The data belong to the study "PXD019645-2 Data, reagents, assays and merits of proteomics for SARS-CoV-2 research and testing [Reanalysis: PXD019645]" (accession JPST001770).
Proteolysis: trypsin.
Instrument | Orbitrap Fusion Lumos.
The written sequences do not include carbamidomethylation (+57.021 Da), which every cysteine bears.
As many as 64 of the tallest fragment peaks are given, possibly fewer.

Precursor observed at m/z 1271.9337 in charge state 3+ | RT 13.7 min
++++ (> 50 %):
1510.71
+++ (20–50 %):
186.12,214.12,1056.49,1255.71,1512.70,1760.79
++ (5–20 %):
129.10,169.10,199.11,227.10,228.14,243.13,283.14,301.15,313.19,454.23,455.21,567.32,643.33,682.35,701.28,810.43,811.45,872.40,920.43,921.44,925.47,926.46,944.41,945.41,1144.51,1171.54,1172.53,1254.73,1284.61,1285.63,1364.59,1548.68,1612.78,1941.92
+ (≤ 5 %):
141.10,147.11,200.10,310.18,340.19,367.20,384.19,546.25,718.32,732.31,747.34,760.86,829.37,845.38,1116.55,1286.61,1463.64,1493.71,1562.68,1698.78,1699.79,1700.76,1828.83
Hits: {"NVSTGSAENEEKSEVQAIIESTPELDMDKDLSGYK": 0.99}
PTMs: none
Chemical formula: C159H257N41O65S
Monoisotopic mass: 3812.7786 Da
Precursor mass error: +0.2 ppm
Explained intensity: 65%
Bond coverage: 18 of 34
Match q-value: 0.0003
Explained peaks:
- 129.10: y1-H2O
- 147.11: y1
- 186.12: a2
- 199.11: TP internal
- 200.10: QA internal
- 214.12: b2
- 227.10: PE internal
- 228.14: VQ internal
- 243.13: IE internal
- 283.14: b3-H2O
- 301.15: b3
- 310.18: y2
- 313.19: QAI internal
- 340.19: PEL internal
- 367.20: y3
- 384.19: b4-H2O
- 454.23: y4
- 455.21: PELD internal
- 546.25: b6
- 567.32: y5
- 682.35: y6
- 701.28: PELDMD internal
- 747.34: y13-NH3 2+
- 810.43: y7
- 845.38: b16 2+
- 872.40: b17-NH3 2+
- 925.47: y8
- 1056.49: y9
- 1171.54: y10
- 1284.61: y11
- 1493.71: y13-NH3
- 1510.71: y13
- 1698.78: y15
- 1760.79: b17